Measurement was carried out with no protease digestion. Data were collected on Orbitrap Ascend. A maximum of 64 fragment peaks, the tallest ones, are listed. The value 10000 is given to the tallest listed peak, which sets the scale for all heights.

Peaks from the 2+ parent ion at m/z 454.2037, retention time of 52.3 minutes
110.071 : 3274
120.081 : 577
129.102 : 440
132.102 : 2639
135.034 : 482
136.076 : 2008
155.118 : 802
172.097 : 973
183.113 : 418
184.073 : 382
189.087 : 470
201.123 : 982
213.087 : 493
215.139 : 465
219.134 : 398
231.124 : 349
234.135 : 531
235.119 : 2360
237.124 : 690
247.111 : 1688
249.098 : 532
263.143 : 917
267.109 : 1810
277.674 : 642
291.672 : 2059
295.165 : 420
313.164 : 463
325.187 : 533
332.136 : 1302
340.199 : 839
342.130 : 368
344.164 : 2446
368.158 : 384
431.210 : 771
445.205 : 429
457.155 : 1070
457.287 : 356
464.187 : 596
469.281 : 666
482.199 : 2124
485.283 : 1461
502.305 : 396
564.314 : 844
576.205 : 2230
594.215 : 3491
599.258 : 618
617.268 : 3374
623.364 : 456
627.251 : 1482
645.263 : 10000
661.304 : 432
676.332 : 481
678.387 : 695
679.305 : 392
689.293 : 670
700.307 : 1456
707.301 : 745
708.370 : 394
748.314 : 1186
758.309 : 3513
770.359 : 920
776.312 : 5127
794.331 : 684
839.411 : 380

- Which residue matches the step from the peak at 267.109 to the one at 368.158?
  Peak-to-peak difference 101.049; matches threonine (T), residue mass 101.048.

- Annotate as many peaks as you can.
  * 110.07 = imm(H)
* 132.10 = y1+
* 136.08 = imm(Y)
* 249.10 = b2-H2O+
* 263.14 = y2+
* 267.11 = b2+
* 368.16 = b3+
* 464.19 = b5-H2O+
* 482.20 = b5+
* 617.27 = a6+
* 627.25 = b6-H2O+
* 645.26 = b6+

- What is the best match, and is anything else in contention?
  HETGGYML
Estimated confidence: 0.98
Also possible: none

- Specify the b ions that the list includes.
  b2, b3, b5 and b6.

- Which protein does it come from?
  Fibronectin (FN1, P02751), residues 158 to 165.

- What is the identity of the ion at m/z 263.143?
  Ion: y2+. m/z: 263.143. Corresponds to the last 2 residues (ML), charge 1+.

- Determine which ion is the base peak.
  That's b6+ at m/z 645.263, in other words the first 6 residues (HETGGY), charge 1+.